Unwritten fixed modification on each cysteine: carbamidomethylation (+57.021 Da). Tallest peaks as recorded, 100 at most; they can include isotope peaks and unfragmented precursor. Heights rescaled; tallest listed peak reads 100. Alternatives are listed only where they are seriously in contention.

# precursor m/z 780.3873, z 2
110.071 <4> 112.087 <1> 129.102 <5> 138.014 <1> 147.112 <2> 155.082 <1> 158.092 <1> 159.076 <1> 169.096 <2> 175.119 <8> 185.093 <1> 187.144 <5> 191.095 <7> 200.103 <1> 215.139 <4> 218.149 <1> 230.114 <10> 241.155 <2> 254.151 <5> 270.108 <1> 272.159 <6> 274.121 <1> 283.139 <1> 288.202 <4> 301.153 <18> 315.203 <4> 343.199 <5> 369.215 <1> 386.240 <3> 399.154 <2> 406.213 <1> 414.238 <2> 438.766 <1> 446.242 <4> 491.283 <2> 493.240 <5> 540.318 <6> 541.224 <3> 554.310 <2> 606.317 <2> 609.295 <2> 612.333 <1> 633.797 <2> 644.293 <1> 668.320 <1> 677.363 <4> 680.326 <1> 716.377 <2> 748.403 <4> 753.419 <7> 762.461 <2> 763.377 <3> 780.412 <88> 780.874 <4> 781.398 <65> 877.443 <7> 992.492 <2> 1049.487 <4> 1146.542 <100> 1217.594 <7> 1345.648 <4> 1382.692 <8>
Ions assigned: 175.119 y1, 406.213 y4, 493.240 y5, 606.317 y6, 677.363 y7, 748.403 y8, 877.443 y9, 1049.487 y11, 1146.542 y12, 1217.594 y13, 609.295 y13++, 1345.648 y15, 215.139 b2, 272.159 b3, 343.199 b4, 414.238 b5, 158.092 y1-NH3, 254.151 b3-H2O, 187.144 a2, 315.203 a4, 386.240 a5, 155.082 int. PG, 159.076 int. TG, 169.096 int. AP, 200.103 int. GAA, 230.114 int. TGA, 270.108 int. PGD, 301.153 int. TGAA, 399.154 int. PGDE, 541.224 int. PGDEAA, 112.087 Imm-R-NH3
Candidate: ITGAAPGDEAAISSSGR
Probability: 99%
Chemical formula: C63H106N20O26
Theoretical neutral mass: 1558.7587 Da
Backbone bonds with an ion: 12 of 16

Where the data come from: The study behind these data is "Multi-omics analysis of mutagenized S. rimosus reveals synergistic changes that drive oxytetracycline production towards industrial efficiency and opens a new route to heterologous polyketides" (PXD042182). The sample comes from Streptomyces rimosus subsp. rimosus. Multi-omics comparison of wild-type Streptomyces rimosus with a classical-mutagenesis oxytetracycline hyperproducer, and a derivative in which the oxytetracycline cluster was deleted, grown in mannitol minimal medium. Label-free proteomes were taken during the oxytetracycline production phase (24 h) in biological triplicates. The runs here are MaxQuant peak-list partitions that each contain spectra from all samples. Sample conditions: material: cells. The digest was prepared with trypsin. Analysis was carried out on Q Exactive HF. Fragment m/z values are singly charged equivalents where a charge could be assigned, and as recorded otherwise.